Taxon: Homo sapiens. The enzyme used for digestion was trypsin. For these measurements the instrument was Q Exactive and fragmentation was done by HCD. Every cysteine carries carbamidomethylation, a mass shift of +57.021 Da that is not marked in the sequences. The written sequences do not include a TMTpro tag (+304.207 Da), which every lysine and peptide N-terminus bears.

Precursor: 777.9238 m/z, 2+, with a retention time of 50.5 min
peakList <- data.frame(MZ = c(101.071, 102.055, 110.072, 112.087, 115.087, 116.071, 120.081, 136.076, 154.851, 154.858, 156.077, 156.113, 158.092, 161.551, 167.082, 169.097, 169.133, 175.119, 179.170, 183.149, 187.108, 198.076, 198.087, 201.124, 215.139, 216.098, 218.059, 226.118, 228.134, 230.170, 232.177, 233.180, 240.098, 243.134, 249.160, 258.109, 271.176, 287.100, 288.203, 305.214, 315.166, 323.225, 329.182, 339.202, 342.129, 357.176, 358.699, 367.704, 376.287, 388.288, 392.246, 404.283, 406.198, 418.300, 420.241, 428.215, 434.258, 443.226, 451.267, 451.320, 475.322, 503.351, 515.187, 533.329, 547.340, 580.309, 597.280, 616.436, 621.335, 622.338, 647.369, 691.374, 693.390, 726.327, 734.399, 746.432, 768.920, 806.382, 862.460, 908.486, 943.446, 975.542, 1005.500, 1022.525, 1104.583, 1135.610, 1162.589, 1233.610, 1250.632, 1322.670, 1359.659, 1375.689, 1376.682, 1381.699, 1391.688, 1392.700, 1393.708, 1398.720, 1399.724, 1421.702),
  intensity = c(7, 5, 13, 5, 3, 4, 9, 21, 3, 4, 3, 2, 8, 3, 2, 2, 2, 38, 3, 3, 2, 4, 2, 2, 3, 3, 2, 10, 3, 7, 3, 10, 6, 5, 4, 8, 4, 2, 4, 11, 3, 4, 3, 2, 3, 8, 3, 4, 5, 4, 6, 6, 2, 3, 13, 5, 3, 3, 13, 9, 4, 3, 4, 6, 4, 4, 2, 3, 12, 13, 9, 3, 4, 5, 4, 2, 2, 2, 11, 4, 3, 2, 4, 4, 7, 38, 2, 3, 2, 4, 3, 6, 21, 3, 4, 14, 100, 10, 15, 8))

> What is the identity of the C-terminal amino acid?
That is arginine (R).

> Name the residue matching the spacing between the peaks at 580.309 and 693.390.
Gap 113.081: leucine or isoleucine (L/I), residue mass 113.084.

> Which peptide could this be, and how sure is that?
- DLNSQLEYLR (confident)

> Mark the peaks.
y9+ at 1135.61 | y1+ at 175.12 | Imm-Y at 136.08 | y3+ at 451.27 | b1+ at 420.24 | b5+ at 862.46 | cleaved tag at 305.21 | b3+ at 647.37 | y1-NH3+ at 158.09 | Imm-Q at 101.07 | b7+ at 1104.58 | a1+ at 392.25 | b2+ at 533.33 | Imm-R-NH3 at 112.09 | Imm-E at 102.06 | y8+ at 1022.53 | y2-NH3+ at 271.18 | y4+ at 580.31 | y8-NH3+ at 1005.50 | y7+ at 908.49 | b4+ at 734.40 | y5+ at 693.39 | y2+ at 288.20 | internal-SQL at 329.18 | internal-LNSQ at 443.23 | internal-LNS at 315.17 | b8-NH3+ at 1250.63 | b6+ at 975.54 | internal-LEY at 406.20 | parent-H2O++ at 768.92

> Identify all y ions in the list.
y1, y2, y3, y4, y5, y7, y8 and y9.

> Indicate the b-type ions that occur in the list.
b1, b2, b3, b4, b5, b6 and b7.

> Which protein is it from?
Structural maintenance of chromosomes flexible hinge domain-containing protein 1 (SMCHD1, A6NHR9), residues 1925 to 1934.

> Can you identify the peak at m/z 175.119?
The peak at m/z 175.119 comes from y1+, that is, the last residue (R), charge 1+.